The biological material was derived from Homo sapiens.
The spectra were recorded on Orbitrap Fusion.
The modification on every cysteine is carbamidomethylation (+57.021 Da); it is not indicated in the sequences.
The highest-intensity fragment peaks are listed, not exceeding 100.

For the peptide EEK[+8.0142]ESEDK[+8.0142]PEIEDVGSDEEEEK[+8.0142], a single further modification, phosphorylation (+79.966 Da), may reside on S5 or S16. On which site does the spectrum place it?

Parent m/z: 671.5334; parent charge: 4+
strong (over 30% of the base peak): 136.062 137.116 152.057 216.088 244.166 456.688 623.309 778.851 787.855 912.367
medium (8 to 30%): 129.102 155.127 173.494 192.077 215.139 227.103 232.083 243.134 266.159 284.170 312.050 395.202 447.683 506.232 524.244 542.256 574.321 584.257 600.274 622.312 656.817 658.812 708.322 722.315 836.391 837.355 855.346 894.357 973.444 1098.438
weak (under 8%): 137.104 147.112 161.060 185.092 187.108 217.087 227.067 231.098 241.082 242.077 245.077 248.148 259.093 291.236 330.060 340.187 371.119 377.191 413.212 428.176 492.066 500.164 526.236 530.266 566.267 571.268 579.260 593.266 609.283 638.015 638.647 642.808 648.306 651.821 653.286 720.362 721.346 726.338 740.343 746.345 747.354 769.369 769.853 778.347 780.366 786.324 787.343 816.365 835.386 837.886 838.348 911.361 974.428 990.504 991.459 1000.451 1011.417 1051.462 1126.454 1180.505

EEK[+8.0142]ESEDK[+8.0142]PEIEDVGS[+79.9663]DEEEEK[+8.0142], modified at S16. There is a fit between b(10)²⁺ at 609.283, b(13)²⁺ at 787.855 and b(8) at 991.459 and S16, and none between b(10)²⁺ at 609.283, b(13)²⁺ at 787.855 and b(8) at 991.459 and S5.

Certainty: 0.95
Explained peaks:
- 137.12: y(1)-H2O
- 155.13: y(1)
- 231.10: a(2)
- 241.08: b(2)-H2O
- 259.09: b(2)
- 266.16: y(2)-H2O
- 284.17: y(2)
- 340.19: int PEI
- 377.19: b(3)-H2O
- 395.20: b(3)
- 413.21: y(3)
- 428.18: b(7)²⁺
- 456.69: y(8)-H3PO4²⁺
- 506.23: b(4)-H2O
- 524.24: b(4)
- 542.26: y(4)
- 584.26: int PEIED
- 593.27: b(5)-H2O
- 600.27: b(10)-H2O²⁺
- 609.28: b(10)²⁺
- 653.29: y(5)-H2O
- 656.82: b(11)-H2O²⁺
- 722.32: b(6)-H2O
- 778.85: b(13)-H2O²⁺
- 786.32: y(6)
- 787.86: b(13)²⁺
- 855.35: b(7)
- 912.37: y(8)-H3PO4
- 973.44: b(8)-H2O
- 974.43: b(8)-NH3
- 991.46: b(8)
- 1126.45: y(10)-H3PO4